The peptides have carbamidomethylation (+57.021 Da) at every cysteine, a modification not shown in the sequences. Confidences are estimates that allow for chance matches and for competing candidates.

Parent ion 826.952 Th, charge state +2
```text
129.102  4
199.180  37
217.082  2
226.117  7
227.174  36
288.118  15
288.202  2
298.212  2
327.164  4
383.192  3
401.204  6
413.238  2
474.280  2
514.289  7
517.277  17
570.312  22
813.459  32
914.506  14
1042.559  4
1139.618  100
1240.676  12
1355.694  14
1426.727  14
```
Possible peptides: {"LLADTPQTPELWLR": "confident, 99%"}
Elemental formula: C76H121N19O22 | Theoretical neutral mass: 1651.8934 Da | Bonds covered: 9 of 13 | Species: Pseudomonas putida | Neutral mass: 1651.889 Da
Peak labels:
ion	m/z
a2	199.18
DT internal	217.08
PQ internal	226.12
b2	227.17
ADT internal	288.12
y2	288.20
b3	298.21
TPQ internal	327.16
LADT internal	401.20
b4	413.24
y3	474.28
b5	514.29
y9++	570.31
y6	813.46
y7	914.51
y8	1042.56
y9	1139.62
y11	1355.69
y12	1426.73

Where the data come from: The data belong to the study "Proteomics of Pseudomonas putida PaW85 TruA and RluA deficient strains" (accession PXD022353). The sample under study is from Pseudomonas putida KT2440. The sample: strain: PaW85 (KT2440 isogenic); material: whole cells; genotype: rluA deletion; medium: M9 glucose + casamino acids; time: mid-log phase. Digest: trypsin. Which instrument? LTQ Orbitrap XL.